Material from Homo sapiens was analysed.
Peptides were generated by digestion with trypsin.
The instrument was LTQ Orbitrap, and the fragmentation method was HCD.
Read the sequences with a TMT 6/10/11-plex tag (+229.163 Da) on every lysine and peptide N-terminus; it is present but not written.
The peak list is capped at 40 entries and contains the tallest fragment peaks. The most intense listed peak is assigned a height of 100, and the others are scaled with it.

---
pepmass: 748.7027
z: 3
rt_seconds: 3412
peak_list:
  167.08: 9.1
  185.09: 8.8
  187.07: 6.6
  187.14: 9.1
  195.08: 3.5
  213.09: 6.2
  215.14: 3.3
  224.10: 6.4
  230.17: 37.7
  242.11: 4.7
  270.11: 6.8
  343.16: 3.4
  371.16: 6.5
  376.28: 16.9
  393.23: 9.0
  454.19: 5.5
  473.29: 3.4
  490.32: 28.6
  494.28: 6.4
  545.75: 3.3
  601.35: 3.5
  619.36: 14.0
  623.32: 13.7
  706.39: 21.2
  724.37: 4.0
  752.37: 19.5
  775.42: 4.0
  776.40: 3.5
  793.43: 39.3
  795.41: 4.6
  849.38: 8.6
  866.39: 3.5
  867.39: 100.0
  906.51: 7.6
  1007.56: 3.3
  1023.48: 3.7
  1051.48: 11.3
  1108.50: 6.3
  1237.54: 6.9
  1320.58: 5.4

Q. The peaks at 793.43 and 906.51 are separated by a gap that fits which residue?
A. Gap of 113.08 observed, consistent with residue mass 113.08 for leucine or isoleucine (L/I).

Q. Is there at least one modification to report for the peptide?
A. No, none to report.

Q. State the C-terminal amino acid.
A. K, lysine.

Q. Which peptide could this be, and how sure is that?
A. YTEEDPSGETLSSENK
Confidence: secure, 99%
Lower-ranked matches: n/a

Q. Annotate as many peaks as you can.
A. 376.28 y1, 490.32 y2, 619.36 y3, 706.39 y4, 793.43 y5, 906.51 y6, 1007.56 y7, 393.23 b1, 494.28 b2, 623.32 b3, 752.37 b4, 867.39 b5, 1051.48 b7, 1108.50 b8, 1237.54 b9, 473.29 y2-NH3, 601.35 y3-H2O, 775.42 y5-H2O, 776.40 y5-NH3, 849.38 b5-H2O, 1320.58 b10-H2O, 724.37 a4, 1023.48 a7, 167.08 internal PS-H2O, 185.09 internal PS, 187.07 internal GE, 187.14 internal TL-CO, 213.09 internal DP, 215.14 internal TL, 224.10 internal PSG-H2O, 242.11 internal PSG, 371.16 internal PSGE, 230.17 tag ion

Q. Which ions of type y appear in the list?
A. y1, y2, y3, y4, y5, y6 and y7.

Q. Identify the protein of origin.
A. DNA excision repair protein ERCC-6-like (ERCC6L, Q2NKX8), residues 1141 to 1156.

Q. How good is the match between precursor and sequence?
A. The calculated m/z equals 748.7022; accordingly, the error equals +0.7 ppm.